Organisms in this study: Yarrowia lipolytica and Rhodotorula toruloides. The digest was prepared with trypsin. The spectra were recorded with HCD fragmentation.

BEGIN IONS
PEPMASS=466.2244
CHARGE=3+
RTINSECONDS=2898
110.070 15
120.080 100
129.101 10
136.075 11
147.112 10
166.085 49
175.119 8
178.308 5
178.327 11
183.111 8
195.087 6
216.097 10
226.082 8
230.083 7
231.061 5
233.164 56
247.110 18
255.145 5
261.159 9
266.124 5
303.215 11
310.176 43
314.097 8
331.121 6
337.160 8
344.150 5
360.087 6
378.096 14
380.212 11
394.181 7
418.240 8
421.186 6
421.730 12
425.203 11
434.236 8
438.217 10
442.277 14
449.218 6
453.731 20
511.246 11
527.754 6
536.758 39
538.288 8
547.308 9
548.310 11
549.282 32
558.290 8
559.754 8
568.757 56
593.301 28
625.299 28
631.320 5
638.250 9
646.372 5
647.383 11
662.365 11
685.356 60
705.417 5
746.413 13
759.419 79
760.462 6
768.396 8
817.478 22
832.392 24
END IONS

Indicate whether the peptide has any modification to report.
Yes. The peptide carries the following: oxidation on M5.

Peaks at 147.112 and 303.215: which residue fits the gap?
The gap is 156.103, which matches arginine (R), residue mass 156.101.

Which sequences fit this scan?
FLDDM(ox)PLMDRK, confident

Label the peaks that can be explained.
120.08 = Imm-F, 759.42 = y6, 233.16 = a2, 568.76 = y9++, 536.76 = y9-CH4SO++, 549.28 = y4, 593.30 = y10-CH4SO++, 625.30 = y10++, 453.73 = y7++, 378.10 = int DDM(ox), 421.73 = y7-CH4SO++, 303.22 = y2, 662.37 = y5, 511.25 = y8++, 380.21 = y6++, 147.11 = y1, 129.10 = y1-H2O, 638.25 = b5, 261.16 = b2, 559.75 = y9-H2O++, 418.24 = y3, 231.06 = int DD
Probable second peptide in the scan: VM(ox)FIDYK [z=2] - 247.11 = b2, 310.18 = y2, 394.18 = b3, 425.20 = y3, 538.29 = y4, 685.36 = y5, 832.39 = y6